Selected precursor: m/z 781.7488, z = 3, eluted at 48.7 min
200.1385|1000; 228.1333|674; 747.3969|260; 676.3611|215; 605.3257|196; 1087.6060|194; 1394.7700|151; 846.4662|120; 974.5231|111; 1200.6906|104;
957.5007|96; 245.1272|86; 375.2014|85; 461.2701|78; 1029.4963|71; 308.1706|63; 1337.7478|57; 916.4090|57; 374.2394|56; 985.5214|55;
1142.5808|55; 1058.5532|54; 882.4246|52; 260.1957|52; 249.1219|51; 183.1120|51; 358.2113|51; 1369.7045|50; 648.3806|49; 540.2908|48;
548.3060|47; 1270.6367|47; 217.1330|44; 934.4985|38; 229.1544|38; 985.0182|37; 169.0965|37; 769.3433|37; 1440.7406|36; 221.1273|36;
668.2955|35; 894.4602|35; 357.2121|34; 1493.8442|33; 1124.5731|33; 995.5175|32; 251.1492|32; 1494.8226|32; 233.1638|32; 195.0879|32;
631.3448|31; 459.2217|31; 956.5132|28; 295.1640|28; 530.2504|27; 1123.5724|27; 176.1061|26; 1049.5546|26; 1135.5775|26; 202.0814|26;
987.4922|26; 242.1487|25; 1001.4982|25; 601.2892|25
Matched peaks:
* 260.20 = y2
* 374.24 = y3
* 461.27 = y4
* 548.31 = y5
* 605.33 = y6
* 676.36 = y7
* 747.40 = y8
* 846.47 = y9
* 974.52 = y10
* 1087.61 = y11
* 1200.69 = y12
* 1337.75 = y13
* 1394.77 = y14
* 1493.84 = y15
* 934.50 = y19++
* 985.02 = y20++
* 1058.55 = y21++
* 228.13 = b2
* 375.20 = b3
* 1369.70 = b13
* 357.21 = y3-NH3
* 956.51 = y10-H2O
* 957.50 = y10-NH3
* 1049.55 = y21-H2O++
* 200.14 = a2
* 195.09 = internal GH
* 202.08 = internal SN
* 221.13 = internal FT-CO
* 242.15 = internal IQ
* 249.12 = internal FT
* 251.15 = internal HL
* 308.17 = internal GHL
* 985.52 = y20++ M+1
Matches: {"(+57.02)-VAFTGSTEVGHLIQVAAGSSNLK": 0.70}

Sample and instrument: Enzymatic digestion was performed using trypsin. Fragmentation: HCD.